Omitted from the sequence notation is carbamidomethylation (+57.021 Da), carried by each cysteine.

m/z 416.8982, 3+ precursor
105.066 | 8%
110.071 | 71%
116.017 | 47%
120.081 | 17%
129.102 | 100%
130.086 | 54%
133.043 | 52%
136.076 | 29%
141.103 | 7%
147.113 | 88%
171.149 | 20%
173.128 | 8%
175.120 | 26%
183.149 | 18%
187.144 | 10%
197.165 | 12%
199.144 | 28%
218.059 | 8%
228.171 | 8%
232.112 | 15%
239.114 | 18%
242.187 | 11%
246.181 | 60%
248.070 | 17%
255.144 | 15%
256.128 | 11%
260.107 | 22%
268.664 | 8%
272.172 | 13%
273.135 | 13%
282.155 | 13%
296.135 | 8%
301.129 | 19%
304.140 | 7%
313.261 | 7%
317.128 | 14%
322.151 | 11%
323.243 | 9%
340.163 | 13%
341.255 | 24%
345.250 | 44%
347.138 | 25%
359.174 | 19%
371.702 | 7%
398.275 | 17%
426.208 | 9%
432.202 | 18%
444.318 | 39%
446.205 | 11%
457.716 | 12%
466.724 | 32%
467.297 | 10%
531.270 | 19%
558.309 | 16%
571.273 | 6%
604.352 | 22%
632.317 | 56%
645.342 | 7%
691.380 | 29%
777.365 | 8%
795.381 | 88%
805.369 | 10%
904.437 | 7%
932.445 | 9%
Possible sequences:
1. KIVGCSCVVVK (0.99)
Molecular formula: C53H97N15O15S2
Theoretical neutral mass: 1247.6730 Da
Measured neutral mass: 1247.673 Da
Fragment annotation:
- 147.113: y_1
- 246.181: y_2
- 345.250: y_3
- 173.128: y_3(2+)
- 444.318: y_4
- 604.352: y_5
- 691.380: y_6
- 426.208: y_7(2+)
- 242.187: b_2
- 341.255: b_3
- 398.275: b_4
- 558.309: b_5
- 645.342: b_6
- 805.369: b_7
- 904.437: b_8
- 129.102: y_1-18
- 130.086: y_1-17
- 228.171: y_2-18
- 446.205: y_8-17(2+)
- 323.243: b_3-18
- 313.261: a_3
- 317.128: internal-VGC
- 347.138: internal-SCV
- 359.174: internal-CVV
- 133.043: C(cam) immonium

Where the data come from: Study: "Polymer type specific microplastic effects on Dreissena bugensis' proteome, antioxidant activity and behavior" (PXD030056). The sample was sourced from Dreissena rostriformis bugensis. Sample conditions: material: digestive gland. Cleaved with trypsin. The data come from Q Exactive HF-X.